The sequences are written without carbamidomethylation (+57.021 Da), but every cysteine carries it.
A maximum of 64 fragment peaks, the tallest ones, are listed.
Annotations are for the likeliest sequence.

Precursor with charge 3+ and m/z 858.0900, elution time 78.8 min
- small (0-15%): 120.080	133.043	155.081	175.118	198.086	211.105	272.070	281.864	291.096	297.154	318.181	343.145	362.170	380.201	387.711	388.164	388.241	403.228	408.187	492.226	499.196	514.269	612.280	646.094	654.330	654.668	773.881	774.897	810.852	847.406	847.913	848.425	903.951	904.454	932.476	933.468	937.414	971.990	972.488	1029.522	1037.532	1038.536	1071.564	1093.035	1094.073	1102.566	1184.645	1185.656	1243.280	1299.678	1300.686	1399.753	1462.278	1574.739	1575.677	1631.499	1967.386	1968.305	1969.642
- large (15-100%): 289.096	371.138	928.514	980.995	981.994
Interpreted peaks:
  175.118 y(1) +R
  388.241 y(3) +GR
  387.711 y(7)^2
  773.881 y(13)^2
  847.406 y(14)^2 +F
  903.951 y(15)^2 +L
  932.476 y(16)^2 +G
  980.995 y(17)^2 +P
  1037.532 y(18)^2 +L
  211.105 b(2) +[-17.0265]-QV
  371.138 b(3) +C
  499.196 b(4) +Q
  612.280 b(5) +L
  971.990 y(17)-H2O^2
  972.488 y(17)-NH3^2
  343.145 a(3)
  155.081 int(PG)
  289.096 int(CQ)
  388.164 int(VCQ)
  120.080 immonium F
  133.043 immonium C(cam)
  847.913 y(14)^2 isotope
  904.454 y(15)^2 isotope
Best match: [-17.0265]-QVCQLPGLFCYAQHIASIDGRR, probability 99%
Modifications: cyclisation to pyroglutamate on the N-terminus
Formula: C112H174N34O32S2
Monoisotopic mass: 2571.2475 Da
Precursor error: +0.3 ppm
Share of listed intensity explained: 50%
Cleavages seen: 11 of 21
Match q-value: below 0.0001
Protein match: Mitochondrial carrier homolog 2 (Mtch2, Q791V5)
Position in protein: 47-68
Species: Mus musculus
Observed mass: 2571.248 Da
Probable co-eluting peptide: AVFVDLEPTVIDEIR, charge 2, m/z 858.46; its peaks: b(3) 318.181, b(10) 1071.564, y(10) 1184.645, b(12) 1299.678

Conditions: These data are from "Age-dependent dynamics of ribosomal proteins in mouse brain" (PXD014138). Origin (species): Mus musculus. Sample details: strain: CD-1 IGS. Protease used: trypsin. Instrument of acquisition: Orbitrap Fusion.